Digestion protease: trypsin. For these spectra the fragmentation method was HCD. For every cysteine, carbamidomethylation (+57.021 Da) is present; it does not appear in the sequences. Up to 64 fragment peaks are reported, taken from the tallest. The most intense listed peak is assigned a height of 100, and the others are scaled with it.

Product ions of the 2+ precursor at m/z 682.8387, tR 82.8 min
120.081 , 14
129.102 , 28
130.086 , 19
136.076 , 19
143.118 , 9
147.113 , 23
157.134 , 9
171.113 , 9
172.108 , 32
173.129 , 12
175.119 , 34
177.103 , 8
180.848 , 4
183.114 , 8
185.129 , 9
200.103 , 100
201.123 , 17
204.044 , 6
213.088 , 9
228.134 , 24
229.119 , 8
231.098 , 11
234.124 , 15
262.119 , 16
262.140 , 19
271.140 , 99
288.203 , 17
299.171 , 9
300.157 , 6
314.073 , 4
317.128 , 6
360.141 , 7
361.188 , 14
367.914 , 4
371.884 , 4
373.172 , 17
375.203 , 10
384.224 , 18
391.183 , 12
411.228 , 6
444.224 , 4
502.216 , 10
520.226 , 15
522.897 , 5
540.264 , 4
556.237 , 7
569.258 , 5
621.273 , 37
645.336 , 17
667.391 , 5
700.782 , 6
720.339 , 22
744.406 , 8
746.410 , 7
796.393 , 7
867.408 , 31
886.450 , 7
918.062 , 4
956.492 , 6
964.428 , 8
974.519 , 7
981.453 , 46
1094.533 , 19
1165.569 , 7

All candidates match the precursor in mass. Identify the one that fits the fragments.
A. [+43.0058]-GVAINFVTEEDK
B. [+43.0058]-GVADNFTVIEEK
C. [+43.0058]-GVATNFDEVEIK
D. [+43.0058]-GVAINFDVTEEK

[+43.0058]-GVAINFVTEEDK, labeled A. Matched b and y ion counts: 15 for A, 5 for B, 5 for C and 10 for D.

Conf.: 0.99
Annotation:
  120.081 F immonium
  129.102 y1-H2O
  130.086 y1-NH3
  143.118 VA-CO internal
  147.113 y1
  157.134 AI-CO internal
  171.113 VA internal
  172.108 a2
  173.129 VT-CO internal
  183.114 VT-H2O internal
  185.129 AI internal
  200.103 b2
  201.123 VT internal
  213.088 TE-H2O internal
  228.134 IN internal
  231.098 TE internal
  234.124 NF-CO internal
  262.119 NF internal
  262.140 y2
  271.140 b3
  299.171 AIN internal
  360.141 TEE internal
  361.188 NFV internal
  373.172 y3-H2O
  375.203 INF internal
  384.224 b4
  391.183 y3
  502.216 y4-H2O
  520.226 y4
  621.273 y5
  645.336 b6
  720.339 y6
  744.406 b7
  867.408 y7
  956.492 b9-H2O
  964.428 y8-NH3
  981.453 y8
  1094.533 y9
  1165.569 y10